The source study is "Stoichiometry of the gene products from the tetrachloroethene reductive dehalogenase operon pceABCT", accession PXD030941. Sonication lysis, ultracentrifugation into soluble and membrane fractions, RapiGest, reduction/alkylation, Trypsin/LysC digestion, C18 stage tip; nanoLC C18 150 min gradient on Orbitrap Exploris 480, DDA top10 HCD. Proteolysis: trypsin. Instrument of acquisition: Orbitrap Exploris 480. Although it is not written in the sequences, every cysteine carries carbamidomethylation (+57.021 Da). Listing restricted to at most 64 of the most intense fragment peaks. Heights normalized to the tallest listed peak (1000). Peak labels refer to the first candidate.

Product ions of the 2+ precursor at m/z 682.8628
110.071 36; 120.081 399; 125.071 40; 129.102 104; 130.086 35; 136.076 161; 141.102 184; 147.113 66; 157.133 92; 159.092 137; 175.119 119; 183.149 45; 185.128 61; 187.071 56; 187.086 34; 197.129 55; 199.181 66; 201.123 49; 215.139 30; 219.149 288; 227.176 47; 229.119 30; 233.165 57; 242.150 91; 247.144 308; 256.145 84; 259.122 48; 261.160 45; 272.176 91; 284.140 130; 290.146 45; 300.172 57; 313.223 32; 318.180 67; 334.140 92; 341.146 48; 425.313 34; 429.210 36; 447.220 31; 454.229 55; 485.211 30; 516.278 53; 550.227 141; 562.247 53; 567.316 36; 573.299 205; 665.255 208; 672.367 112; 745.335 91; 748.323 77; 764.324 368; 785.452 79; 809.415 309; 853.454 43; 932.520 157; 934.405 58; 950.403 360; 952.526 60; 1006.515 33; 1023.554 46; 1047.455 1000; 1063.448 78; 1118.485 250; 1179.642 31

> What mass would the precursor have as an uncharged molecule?
Subtract 1.00728 from the m/z and multiply the result by 2: 1363.711 Da.

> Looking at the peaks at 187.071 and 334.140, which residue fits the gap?
Gap: 147.069 | Match: phenylalanine (F) | Residue mass: 147.068

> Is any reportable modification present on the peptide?
Negative.

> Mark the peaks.
| m/z | ion |
|---|---|
| 147.11 | y1 +K |
| 516.28 | y6 |
| 573.30 | y7 +G |
| 672.37 | y8 +V |
| 785.45 | y9 +L |
| 932.52 | y10 +F |
| 187.07 | b2 +GE |
| 334.14 | b3 +F |
| 129.10 | y1-H2O |
| 130.09 | y1-NH3 |
| 120.08 | F immonium |

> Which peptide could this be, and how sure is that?
GEFVFLVGPSGAGK [99%]
Apparently also in the isolation window: VFAPWVDMEDR (2+), giving y1 175.12, b2 247.14, y2 290.15, b3 318.18, y4 550.23, y5 665.26, y6 764.32, y7 950.40, y8 1047.46